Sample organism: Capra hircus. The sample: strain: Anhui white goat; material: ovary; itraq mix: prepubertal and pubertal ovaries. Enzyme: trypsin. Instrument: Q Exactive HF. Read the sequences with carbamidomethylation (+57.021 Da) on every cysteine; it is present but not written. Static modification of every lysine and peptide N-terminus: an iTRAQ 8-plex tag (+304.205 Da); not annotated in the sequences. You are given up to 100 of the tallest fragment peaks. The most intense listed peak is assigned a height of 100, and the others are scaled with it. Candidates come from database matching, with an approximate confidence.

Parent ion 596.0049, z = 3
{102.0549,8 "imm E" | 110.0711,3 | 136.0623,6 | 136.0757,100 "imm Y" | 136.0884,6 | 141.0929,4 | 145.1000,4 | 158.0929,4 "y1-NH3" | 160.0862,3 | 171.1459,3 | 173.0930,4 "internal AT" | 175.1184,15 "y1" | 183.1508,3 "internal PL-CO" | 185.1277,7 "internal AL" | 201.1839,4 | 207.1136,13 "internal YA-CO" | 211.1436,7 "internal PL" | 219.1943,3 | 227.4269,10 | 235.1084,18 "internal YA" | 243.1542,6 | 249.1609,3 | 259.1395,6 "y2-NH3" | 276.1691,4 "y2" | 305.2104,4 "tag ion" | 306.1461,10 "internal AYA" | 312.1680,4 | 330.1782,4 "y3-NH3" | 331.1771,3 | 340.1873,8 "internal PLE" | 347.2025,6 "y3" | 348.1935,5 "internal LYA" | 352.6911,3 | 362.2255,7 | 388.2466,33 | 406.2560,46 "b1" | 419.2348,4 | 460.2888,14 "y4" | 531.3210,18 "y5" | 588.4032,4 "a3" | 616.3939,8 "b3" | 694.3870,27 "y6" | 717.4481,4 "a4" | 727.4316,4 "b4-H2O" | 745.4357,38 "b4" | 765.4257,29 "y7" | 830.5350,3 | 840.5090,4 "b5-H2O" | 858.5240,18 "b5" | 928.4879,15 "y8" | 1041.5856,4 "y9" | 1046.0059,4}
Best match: TPLELYAYALATR (near certain)
PTMs: only the fixed ones | Formula: C76[13C]7H132N19[15N]O23 | Calculated mass: 1784.9979 Da | Share of listed intensity explained: 80% | Bond coverage: 11 of 12 | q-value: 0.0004